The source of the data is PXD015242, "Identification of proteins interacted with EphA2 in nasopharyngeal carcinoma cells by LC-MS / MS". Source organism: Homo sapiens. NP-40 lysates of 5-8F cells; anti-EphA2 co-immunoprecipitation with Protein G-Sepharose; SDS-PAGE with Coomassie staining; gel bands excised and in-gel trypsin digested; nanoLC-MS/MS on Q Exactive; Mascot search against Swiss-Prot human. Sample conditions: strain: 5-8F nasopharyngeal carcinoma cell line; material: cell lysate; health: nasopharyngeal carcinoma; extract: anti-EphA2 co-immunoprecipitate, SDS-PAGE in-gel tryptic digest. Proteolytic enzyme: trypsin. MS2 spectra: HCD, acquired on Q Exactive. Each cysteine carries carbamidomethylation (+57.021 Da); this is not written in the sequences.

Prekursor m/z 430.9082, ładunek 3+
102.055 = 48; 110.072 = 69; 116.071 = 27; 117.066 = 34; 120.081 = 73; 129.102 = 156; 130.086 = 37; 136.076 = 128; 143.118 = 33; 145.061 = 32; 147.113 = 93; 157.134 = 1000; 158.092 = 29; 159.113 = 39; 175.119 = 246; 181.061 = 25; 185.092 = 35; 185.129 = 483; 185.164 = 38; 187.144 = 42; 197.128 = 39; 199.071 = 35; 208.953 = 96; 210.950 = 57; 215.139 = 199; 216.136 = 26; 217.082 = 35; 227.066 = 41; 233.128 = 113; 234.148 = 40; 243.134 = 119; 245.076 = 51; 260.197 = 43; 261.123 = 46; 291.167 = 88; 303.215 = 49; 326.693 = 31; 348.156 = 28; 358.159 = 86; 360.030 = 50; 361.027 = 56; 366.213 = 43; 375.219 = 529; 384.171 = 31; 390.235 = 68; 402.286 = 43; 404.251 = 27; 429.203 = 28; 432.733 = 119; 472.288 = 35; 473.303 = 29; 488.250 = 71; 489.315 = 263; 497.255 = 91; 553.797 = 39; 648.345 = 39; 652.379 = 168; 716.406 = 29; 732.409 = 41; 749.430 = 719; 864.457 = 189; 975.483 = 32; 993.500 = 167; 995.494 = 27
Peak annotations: 175.119 y1; 303.215 y2; 402.286 y3; 489.315 y4; 652.379 y5; 326.693 y5++; 749.430 y6; 375.219 y6++; 864.457 y7; 432.733 y7++; 993.500 y8; 497.255 y8++; 553.797 y9++; 185.129 b2; 158.092 y1-NH3; 472.288 y4-NH3; 732.409 y6-NH3; 366.213 y6-H2O++; 975.483 y8-H2O; 488.250 y8-H2O++; 157.134 a2; 215.139 internal IE-CO; 217.082 internal ED-CO; 227.066 internal ED-H2O; 233.128 internal PY-CO; 243.134 internal IE; 245.076 internal ED; 261.123 internal PY; 348.156 internal PYS; 358.159 internal IED; 102.055 immonium E; 136.076 immonium Y
Rank 1: IAIEDPYSVKR
Match probability: 0.99
Bonds covered: 9 of 10
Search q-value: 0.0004
Species: Homo sapiens
Neutral mass: 1289.703 Da
Residues the ladder does not order: I1-A2